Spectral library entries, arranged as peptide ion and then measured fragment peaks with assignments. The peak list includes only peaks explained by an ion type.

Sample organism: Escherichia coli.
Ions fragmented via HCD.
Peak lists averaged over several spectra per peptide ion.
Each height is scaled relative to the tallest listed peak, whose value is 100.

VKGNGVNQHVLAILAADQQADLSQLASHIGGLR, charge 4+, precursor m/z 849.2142
101.072  15 <Imm-Q>; 110.072  38 <Imm-H>; 175.119  32 <y1>; 228.171  19 <b2>;
244.094  14 <DQ internal>; 402.247  52 <y4>; 467.748  52 <b9++>; 515.333  24 <y5>;
517.282  43 <b10++>; 573.824  37 <b11++>; 609.343  100 <b12++>; 652.391  34 <y6>;
665.885  65 <b13++>; 719.396  15 <y14++>; 722.429  35 <b14++>; 739.424  47 <y7>;
757.947  30 <b15++>; 793.465  14 <b16++>; 797.428  12 <b8>; 810.462  63 <y8>;
838.944  18 <y16-NH3++>; 839.443  23 <y16-NH3++ 13C>; 847.453  13 <y16++>; 850.978  14 <b17++>;
904.970  18 <y17++>; 923.546  37 <y9>; 934.488  16 <b9>; 940.489  29 <y18++>;
976.007  40 <y19++>; 1051.604  30 <y10>; 1124.615  13 <y22++>; 1138.637  55 <y11>;
1181.154  15 <y23++>; 1217.678  12 <b12>; 1251.724  23 <y12>; 1366.749  29 <y13>;
1437.787  28 <y14>
Estimated confidence: 0.99

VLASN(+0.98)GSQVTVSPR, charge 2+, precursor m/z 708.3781
159.076  8 <AS internal>; 175.119  13 <y1>; 185.128  7 <LA internal>; 185.165  100 <a2>;
213.160  99 <b2>; 272.171  17 <y2>; 284.197  19 <b3>; 359.203  48 <y3>;
458.270  13 <y4>; 559.320  56 <y5>; 566.784  10 <y11++>; 658.388  28 <y6>;
786.445  16 <y7>; 873.477  16 <y8>; 930.500  38 <y9>; 1045.527  49 <y10>;
1132.558  63 <y11>; 1185.580  10 <y12-H2O>; 1203.595  72 <y12>
Estimated confidence: 0.99

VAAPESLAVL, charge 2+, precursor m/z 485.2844
70.066  43 <Imm-P>; 72.081  76 <Imm-V>; 84.045  6 <Imm-E-H2O>; 86.097  100 <Imm-L/I>;
102.055  3 <Imm-E>; 132.102  28 <y1>; 143.118  9 <a2>; 157.133  9 <LA-CO internal>;
171.113  13 <b2>; 185.128  8 <LA internal>; 213.160  5 <y2-H2O>; 227.102  7 <PE internal>;
231.170  10 <y2>; 242.150  4 <b3>; 272.160  2 <SLA internal>; 296.123  4 <PES-H2O internal>;
314.134  6 <PES internal>; 427.218  3 <PESL internal>; 537.266  3 <b6-H2O>; 555.276  4 <b6>;
597.323  3 <PESLAV internal>; 668.361  5 <b7>
Estimated confidence: 0.99

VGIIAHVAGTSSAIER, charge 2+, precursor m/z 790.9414
110.072  19 <Imm-H>; 129.103  13 <a2>; 175.119  35 <y1>; 270.181  24 <b3>;
284.197  6 <GII internal>; 322.188  9 <IAH internal>; 355.234  6 <GIIA internal>; 454.304  5 <b5>;
563.369  12 <a6>; 564.296  15 <y11++>; 591.364  28 <b6>; 599.814  5 <y12++>;
662.346  4 <y6>; 662.443  5 <a7>; 690.432  14 <b7>; 763.395  6 <y7>;
820.417  34 <y8>; 891.454  100 <y9>; 990.523  60 <y10>; 1127.583  41 <y11>;
1198.620  29 <y12>
Estimated confidence: 0.99

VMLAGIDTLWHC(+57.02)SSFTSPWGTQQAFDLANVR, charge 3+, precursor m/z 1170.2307
120.081  12 <Imm-F>; 159.092  25 <Imm-W>; 175.119  36 <y1>; 203.121  75 <a2>;
231.116  100 <b2>; 245.131  9 <ML internal>; 256.144  36 <PW-CO internal>; 274.187  16 <y2>;
284.139  37 <PW internal>; 316.168  11 <MLA internal>; 341.161  14 <PWG internal>; 344.200  44 <b3>;
388.230  31 <y3>; 415.237  10 <b4>; 442.207  9 <PWGT internal>; 444.263  12 <a5>;
459.267  39 <y4>; 472.258  19 <b5>; 557.346  10 <a6>; 570.266  10 <PWGTQ internal>;
572.300  10 <y10-H2O++>; 572.350  87 <y5>; 585.342  9 <b6>; 687.377  52 <y6>;
792.899  18 <y14-H2O++>; 793.396  20 <y14-NH3++>; 801.903  81 <y14++>; 834.445  67 <y7>;
845.419  12 <y15++>; 905.482  91 <y8>; 1016.516  16 <y9-NH3>; 1033.540  66 <y9>;
1144.577  16 <y10-NH3>; 1161.600  44 <y10>; 1262.645  38 <y11>; 1301.654  10 <y12-H2O>;
1302.647  11 <y12-H2O 13C>; 1319.667  96 <y12>; 1462.672  10 <y25++>; 1505.747  23 <y13>;
1571.730  10 <b14>; 1583.236  11 <y28++>; 1584.778  11 <y14-H2O>; 1602.800  76 <y14>;
1689.829  16 <y15>; 1790.883  10 <y16>; 1888.880  15 <b17-H2O>; 1906.880  12 <b17>
Estimated confidence: 0.99

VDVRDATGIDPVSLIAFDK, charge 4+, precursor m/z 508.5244
147.113  36 <y1>; 187.109  36 <a2>; 215.103  23 <b2>; 262.141  51 <y2>;
266.150  43 <PVS-H2O internal>; 284.161  17 <PVS internal>; 314.208  24 <SLI internal>; 385.246  18 <SLIA internal>;
409.209  56 <y3>; 480.248  95 <y4>; 521.763  24 <b10++>; 593.332  61 <y5>;
706.411  20 <y6>; 757.379  33 <b7>; 793.449  100 <y7>; 814.407  78 <b8>;
927.489  29 <b9>; 1024.506  18 <b10-H2O>; 1042.519  98 <b10>
Estimated confidence: 0.99